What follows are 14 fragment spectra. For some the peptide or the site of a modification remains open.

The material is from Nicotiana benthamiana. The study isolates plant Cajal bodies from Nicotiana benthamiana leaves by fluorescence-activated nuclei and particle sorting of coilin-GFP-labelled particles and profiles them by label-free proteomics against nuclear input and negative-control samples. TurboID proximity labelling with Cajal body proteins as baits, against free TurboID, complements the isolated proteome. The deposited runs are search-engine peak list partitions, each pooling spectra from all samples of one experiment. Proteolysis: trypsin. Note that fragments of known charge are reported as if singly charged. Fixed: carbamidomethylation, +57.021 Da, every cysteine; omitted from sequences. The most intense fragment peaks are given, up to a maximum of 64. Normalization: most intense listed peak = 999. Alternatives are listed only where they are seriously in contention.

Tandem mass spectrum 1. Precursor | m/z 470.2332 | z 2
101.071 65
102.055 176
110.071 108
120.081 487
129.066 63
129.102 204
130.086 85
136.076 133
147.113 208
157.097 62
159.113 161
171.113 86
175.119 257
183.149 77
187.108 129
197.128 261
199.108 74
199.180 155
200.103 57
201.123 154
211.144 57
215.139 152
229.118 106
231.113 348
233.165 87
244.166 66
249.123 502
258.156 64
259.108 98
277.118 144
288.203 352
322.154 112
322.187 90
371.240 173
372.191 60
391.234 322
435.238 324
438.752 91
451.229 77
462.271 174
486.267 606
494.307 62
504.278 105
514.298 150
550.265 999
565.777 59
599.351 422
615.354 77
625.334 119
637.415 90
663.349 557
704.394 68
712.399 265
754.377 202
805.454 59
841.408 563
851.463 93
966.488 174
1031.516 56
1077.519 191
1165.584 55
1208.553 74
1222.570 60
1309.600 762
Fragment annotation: 175.119 y1, 322.154 y2, 435.238 y3, 550.265 y4, 663.349 y5, 277.118 b2, 258.156 y2-CH4SO, 371.240 y3-CH4SO, 486.267 y4-CH4SO, 599.351 y5-CH4SO, 259.108 b2-H2O, 372.191 b3-H2O, 102.055 a1, 249.123 a2, 120.081 imm(F)
Leading candidate: EFIDLM(ox)R
Match confidence: secure, 99%
Next best: none

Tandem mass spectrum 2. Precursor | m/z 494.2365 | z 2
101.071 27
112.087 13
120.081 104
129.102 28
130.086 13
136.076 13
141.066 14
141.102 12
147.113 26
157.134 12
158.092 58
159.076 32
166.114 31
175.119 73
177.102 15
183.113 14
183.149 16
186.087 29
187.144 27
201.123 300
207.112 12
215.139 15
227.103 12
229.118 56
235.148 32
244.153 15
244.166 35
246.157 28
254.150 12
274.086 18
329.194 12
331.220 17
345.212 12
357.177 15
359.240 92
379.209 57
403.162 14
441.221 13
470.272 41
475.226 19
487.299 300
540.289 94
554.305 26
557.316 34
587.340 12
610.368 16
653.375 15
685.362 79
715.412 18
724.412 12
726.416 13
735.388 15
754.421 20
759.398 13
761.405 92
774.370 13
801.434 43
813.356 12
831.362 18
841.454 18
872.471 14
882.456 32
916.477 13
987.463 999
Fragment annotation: 175.119 y1, 331.220 y2, 557.316 y4, 761.405 y6, 813.356 b7, 158.092 y1-NH3, 540.289 y4-NH3, 987.463 precursor, 101.071 imm(Q), 112.087 imm(R-NH3), 120.081 imm(F)
Leading candidate: (pyro)-QDGFPERR
Match confidence: probable, 90%
Next best: none

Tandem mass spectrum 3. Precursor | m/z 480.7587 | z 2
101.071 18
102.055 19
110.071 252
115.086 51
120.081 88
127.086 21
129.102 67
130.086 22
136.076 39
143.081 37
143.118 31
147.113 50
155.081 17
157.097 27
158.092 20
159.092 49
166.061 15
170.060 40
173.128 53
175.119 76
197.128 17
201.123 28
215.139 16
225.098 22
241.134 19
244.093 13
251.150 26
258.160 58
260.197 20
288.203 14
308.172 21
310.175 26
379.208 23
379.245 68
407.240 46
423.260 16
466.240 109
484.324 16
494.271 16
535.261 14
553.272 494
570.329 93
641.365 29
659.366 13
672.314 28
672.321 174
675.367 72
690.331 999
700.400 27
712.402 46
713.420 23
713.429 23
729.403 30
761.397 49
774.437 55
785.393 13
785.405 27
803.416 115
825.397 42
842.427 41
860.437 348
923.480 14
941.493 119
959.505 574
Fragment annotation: 147.113 y1, 260.197 y2, 675.367 y6, 774.437 y7, 129.102 y1-H2O, 130.086 y1-NH3, 379.208 y7-NH3++, 258.160 a2, 102.055 imm(E), 159.092 imm(W)
Leading candidate: WVNEATLK
Match confidence: favoured, 75%
Next best: none

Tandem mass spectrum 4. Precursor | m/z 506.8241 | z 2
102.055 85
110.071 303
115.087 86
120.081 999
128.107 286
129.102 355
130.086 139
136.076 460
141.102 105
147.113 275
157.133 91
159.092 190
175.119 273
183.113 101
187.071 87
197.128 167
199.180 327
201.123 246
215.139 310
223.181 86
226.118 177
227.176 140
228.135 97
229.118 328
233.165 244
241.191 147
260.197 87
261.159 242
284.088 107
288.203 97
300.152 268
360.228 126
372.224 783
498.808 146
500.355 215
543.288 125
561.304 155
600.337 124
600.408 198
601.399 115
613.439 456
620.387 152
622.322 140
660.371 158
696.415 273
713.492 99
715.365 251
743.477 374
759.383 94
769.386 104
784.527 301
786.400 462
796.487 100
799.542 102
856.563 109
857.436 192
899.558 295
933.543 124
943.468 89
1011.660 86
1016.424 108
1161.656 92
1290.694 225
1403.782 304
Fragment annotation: 147.113 y1, 260.197 y2, 600.408 y5, 713.492 y6, 784.527 y7, 899.558 y8, 229.118 b2, 300.152 b3, 129.102 y1-H2O, 130.086 y1-NH3, 201.123 a2
Leading candidate: LDAIVQIIK
Match confidence: secure, 99%
Next best: none

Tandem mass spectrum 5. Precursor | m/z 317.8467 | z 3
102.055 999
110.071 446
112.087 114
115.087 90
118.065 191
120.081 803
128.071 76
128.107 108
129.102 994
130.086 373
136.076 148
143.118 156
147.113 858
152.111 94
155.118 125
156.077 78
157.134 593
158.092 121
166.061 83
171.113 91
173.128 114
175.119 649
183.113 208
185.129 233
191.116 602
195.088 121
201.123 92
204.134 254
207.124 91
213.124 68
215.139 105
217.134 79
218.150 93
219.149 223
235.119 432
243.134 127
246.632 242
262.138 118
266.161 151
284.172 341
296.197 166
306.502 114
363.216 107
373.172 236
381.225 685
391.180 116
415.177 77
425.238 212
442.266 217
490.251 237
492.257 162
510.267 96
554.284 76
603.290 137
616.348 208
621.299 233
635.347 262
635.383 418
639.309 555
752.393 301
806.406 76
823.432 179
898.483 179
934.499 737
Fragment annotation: 147.113 y1, 284.172 y2, 381.225 y3, 191.116 y3++, 510.267 y4, 639.309 y5, 752.393 y6, 823.432 y7, 442.266 b4, 129.102 y1-H2O, 130.086 y1-NH3, 266.161 y2-H2O, 363.216 y3-H2O, 492.257 y4-H2O, 246.632 y4-H2O++, 621.299 y5-H2O, 806.406 y7-NH3, 183.113 b2-NH3, 296.197 b3-NH3, 425.238 b4-NH3, 213.124 b4-NH3++, 554.284 b5-NH3, 102.055 imm(E), 110.071 imm(H)
Leading candidate: KALEEPHK
Match confidence: secure, 99%
Next best: none

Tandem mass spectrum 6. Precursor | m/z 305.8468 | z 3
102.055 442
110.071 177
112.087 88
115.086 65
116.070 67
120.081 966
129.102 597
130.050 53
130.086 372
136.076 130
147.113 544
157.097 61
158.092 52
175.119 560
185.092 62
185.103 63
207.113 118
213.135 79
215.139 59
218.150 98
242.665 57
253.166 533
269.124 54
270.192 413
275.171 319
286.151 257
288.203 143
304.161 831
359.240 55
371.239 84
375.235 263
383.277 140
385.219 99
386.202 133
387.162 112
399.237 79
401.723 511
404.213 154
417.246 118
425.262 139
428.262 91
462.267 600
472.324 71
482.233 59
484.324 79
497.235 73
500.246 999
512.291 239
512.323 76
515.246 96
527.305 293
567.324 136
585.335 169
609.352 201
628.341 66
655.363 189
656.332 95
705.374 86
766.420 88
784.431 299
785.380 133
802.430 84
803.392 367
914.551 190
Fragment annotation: 147.113 y1, 218.150 y2, 275.171 y3, 404.213 y4, 401.723 y7++, 270.192 b2, 383.277 b3, 512.323 b4, 129.102 y1-H2O, 130.086 y1-NH3, 386.202 y4-H2O, 515.246 y5-H2O, 784.431 y7-H2O, 253.166 b2-NH3, 484.324 a4, 399.237 int. RLE, 102.055 imm(E), 112.087 imm(R-NH3)
Leading candidate: IRLEEGAK
Match confidence: secure, 99%
Next best: none

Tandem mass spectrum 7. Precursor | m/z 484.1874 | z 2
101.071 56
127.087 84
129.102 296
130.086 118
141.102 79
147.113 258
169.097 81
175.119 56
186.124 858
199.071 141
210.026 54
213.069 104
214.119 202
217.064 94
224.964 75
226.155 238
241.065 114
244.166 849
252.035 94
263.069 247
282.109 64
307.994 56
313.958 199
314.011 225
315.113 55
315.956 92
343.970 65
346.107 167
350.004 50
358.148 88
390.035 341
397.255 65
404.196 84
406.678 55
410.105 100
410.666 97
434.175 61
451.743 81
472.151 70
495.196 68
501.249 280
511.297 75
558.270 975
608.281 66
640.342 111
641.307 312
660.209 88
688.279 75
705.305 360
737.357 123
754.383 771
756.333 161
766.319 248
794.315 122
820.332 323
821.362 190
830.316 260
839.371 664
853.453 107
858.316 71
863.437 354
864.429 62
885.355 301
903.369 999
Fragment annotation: 147.113 y1, 244.166 y2, 404.196 y3, 501.249 y4, 558.270 y5, 705.305 y6, 820.332 y7, 410.666 y7++, 263.069 b2, 410.105 b3, 129.102 y1-H2O, 130.086 y1-NH3, 226.155 y2-H2O, 641.307 y6-CH4SO, 688.279 y6-NH3, 756.333 y7-CH4SO, 199.071 b2-CH4SO, 346.107 b3-CH4SO, 660.209 b6-CH4SO, 315.113 int. GPC
Leading candidate: M(ox)DM(ox)GPCPK
Match confidence: secure, 99%
Next best: none

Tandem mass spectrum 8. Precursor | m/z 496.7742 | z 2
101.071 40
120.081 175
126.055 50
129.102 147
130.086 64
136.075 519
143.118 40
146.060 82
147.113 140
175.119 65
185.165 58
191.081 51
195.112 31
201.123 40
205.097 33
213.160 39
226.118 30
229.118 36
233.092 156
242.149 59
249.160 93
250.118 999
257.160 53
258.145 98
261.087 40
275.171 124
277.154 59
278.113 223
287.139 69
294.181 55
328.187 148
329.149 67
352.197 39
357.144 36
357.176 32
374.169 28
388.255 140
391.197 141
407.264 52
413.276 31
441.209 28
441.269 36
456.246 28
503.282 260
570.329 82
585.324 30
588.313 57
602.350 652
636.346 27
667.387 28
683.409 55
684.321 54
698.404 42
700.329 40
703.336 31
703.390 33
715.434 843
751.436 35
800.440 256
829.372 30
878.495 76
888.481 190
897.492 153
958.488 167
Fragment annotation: 147.113 y1, 275.171 y2, 388.255 y3, 503.282 y4, 602.350 y5, 715.434 y6, 878.495 y7, 278.113 b2, 391.197 b3, 129.102 y1-H2O, 130.086 y1-NH3, 257.160 y2-H2O, 258.145 y2-NH3, 585.324 y5-NH3, 698.404 y6-NH3, 261.087 b2-NH3, 374.169 b3-NH3, 250.118 a2, 185.165 int. LV-CO, 201.123 int. DL-CO, 213.160 int. LV, 229.118 int. DL, 242.149 int. LQ, 249.160 int. YL-CO, 277.154 int. YL, 328.187 int. LVD, 357.176 int. DLQ, 441.269 int. LVDL, 456.246 int. VDLQ, 101.071 imm(Q), 136.075 imm(Y)
Leading candidate: NYLVDLQK
Match confidence: secure, 99%
Next best: none

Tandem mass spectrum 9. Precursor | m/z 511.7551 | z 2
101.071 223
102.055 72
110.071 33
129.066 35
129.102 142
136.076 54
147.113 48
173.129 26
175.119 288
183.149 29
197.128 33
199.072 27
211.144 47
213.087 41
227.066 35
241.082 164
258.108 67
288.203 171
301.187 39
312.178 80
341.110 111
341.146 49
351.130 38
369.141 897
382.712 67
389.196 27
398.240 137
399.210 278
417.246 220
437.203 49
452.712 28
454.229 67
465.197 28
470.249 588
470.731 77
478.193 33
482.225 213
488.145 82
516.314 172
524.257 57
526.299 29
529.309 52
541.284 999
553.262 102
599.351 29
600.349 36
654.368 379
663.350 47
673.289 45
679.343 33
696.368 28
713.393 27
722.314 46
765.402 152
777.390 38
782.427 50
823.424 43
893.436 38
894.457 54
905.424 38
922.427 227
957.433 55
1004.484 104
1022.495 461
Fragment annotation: 175.119 y1, 312.178 y2, 399.210 y3, 470.249 y4, 541.284 y5, 654.368 y6, 782.427 y7, 241.082 b2, 369.141 b3, 482.225 b4, 553.262 b5, 524.257 y5-NH3, 765.402 y7-NH3, 382.712 y7-H2O++, 351.130 b3-H2O, 465.197 b4-NH3, 213.087 a2, 341.146 a3, 454.229 a4, 1022.495 precursor, 258.108 int. EQ, 101.071 imm(Q), 102.055 imm(E), 110.071 imm(H)
Leading candidate: (pyro)-QEQLAASHR
Match confidence: secure, 99%
Next best: none

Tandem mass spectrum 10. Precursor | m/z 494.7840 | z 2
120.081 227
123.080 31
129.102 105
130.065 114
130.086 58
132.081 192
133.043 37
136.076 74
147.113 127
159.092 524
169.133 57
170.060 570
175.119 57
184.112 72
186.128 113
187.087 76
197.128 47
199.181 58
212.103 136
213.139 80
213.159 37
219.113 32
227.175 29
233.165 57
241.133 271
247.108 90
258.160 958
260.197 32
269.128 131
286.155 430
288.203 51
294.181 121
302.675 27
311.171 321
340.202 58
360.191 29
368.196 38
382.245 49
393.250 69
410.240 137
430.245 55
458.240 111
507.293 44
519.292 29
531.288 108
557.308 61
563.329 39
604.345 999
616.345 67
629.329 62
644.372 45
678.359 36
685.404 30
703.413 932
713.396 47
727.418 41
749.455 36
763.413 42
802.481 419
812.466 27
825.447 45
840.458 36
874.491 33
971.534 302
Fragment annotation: 147.113 y1, 294.181 y2, 393.250 y3, 507.293 y4, 604.345 y5, 302.675 y5++, 703.413 y6, 802.481 y7, 286.155 b2, 129.102 y1-H2O, 130.086 y1-NH3, 678.359 b6-NH3, 258.160 a2, 169.133 int. VP-CO, 197.128 int. VP, 212.103 int. PN, 311.171 int. VPN, 410.240 int. VVPN, 458.240 int. PNVF, 120.081 imm(F), 159.092 imm(W)
Leading candidate: WVVPNVFK
Match confidence: secure, 99%
Next best: none

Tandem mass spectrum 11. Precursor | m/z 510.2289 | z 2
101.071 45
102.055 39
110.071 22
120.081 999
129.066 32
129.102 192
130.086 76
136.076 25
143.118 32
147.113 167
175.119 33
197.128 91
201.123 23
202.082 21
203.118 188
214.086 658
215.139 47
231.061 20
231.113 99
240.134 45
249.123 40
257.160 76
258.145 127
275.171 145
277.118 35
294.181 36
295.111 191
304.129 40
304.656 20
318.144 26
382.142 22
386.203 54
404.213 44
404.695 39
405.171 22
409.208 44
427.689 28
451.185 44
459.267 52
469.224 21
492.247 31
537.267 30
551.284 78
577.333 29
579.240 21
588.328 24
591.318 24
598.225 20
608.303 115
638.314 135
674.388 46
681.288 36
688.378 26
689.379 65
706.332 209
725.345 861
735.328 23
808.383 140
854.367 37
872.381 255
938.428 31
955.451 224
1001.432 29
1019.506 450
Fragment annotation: 147.113 y1, 275.171 y2, 404.213 y3, 551.284 y4, 638.314 y5, 725.345 y6, 872.381 y7, 295.111 b2, 382.142 b3, 129.102 y1-H2O, 130.086 y1-NH3, 257.160 y2-H2O, 258.145 y2-NH3, 386.203 y3-H2O, 808.383 y7-CH4SO, 854.367 y7-H2O, 427.689 y7-H2O++, 231.113 b2-CH4SO, 318.144 b3-CH4SO, 681.288 b6-CH4SO, 249.123 int. FE-CO, 277.118 int. FE, 451.185 int. SSFE, 101.071 imm(Q), 102.055 imm(E), 120.081 imm(F)
Leading candidate: FM(ox)SSFEQK
Match confidence: secure, 99%
Next best: none

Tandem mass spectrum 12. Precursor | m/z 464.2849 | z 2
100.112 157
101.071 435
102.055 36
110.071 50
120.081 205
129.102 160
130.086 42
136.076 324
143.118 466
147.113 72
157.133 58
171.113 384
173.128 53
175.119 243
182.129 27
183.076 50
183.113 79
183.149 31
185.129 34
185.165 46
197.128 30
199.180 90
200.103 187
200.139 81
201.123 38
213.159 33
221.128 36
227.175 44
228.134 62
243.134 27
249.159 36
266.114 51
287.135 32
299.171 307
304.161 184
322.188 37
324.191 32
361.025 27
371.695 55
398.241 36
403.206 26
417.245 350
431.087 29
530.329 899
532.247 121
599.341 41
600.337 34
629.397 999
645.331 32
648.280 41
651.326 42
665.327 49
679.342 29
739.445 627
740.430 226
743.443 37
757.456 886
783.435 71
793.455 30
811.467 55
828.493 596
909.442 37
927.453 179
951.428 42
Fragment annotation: 175.119 y1, 304.161 y2, 417.245 y3, 530.329 y4, 629.397 y5, 757.456 y6, 828.493 y7, 171.113 b2, 299.171 b3, 398.241 b4, 287.135 y2-NH3, 739.445 y6-H2O, 740.430 y6-NH3, 811.467 y7-NH3, 143.118 a2, 185.165 int. VL-CO, 199.180 int. LL-CO, 200.103 int. AQ, 200.139 int. QV-CO, 213.159 int. VL, 227.175 int. LL, 228.134 int. QV, 243.134 int. LE, 101.071 imm(Q), 102.055 imm(E)
Leading candidate: VAQVLLER
Match confidence: secure, 99%
Next best: none

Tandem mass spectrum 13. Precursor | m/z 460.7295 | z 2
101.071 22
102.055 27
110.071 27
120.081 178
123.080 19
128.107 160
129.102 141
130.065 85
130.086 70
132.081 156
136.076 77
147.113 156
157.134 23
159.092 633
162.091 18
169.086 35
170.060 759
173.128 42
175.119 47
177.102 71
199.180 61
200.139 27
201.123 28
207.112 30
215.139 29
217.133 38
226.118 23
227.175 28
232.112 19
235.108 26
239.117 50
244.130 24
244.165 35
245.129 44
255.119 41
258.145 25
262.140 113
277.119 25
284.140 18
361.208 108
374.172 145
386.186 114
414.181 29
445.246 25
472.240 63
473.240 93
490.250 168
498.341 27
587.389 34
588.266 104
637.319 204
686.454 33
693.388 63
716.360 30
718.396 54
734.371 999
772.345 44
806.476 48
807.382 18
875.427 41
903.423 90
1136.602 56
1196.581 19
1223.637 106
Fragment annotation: 147.113 y1, 262.140 y2, 361.208 y3, 490.250 y4, 637.319 y5, 734.371 y6, 284.140 b2, 129.102 y1-H2O, 130.086 y1-NH3, 244.130 y2-H2O, 472.240 y4-H2O, 716.360 y6-H2O, 217.133 int. PF-CO, 245.129 int. PF, 277.119 int. FE, 374.172 int. PFE, 473.240 int. PFEV, 588.266 int. PFEVD, 102.055 imm(E), 120.081 imm(F), 159.092 imm(W)
Leading candidate: WPFEVDK
Match confidence: secure, 99%
Next best: none

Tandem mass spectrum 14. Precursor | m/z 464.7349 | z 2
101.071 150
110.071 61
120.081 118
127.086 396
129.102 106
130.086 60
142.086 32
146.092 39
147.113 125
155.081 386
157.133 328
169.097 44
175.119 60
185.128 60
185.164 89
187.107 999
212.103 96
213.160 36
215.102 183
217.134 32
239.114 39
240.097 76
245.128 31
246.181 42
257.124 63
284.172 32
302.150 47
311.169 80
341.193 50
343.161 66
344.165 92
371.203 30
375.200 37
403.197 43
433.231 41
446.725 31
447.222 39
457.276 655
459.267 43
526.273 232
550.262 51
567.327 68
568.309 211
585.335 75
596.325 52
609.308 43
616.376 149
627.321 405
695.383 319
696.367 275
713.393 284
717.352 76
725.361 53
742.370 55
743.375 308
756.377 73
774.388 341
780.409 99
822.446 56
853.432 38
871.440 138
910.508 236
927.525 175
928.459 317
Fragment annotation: 147.113 y1, 284.172 y2, 341.193 y3, 526.273 y5, 627.321 y6, 774.388 y7, 871.440 y8, 155.081 b2, 302.150 b3, 403.197 b4, 129.102 y1-H2O, 130.086 y1-NH3, 609.308 y6-H2O, 756.377 y7-H2O, 853.432 y8-H2O, 127.086 a2, 375.200 a4, 928.459 precursor, 101.071 imm(Q), 110.071 imm(H), 120.081 imm(F)
Leading candidate: GPFTGQGHK
Match confidence: secure, 99%
Next best: none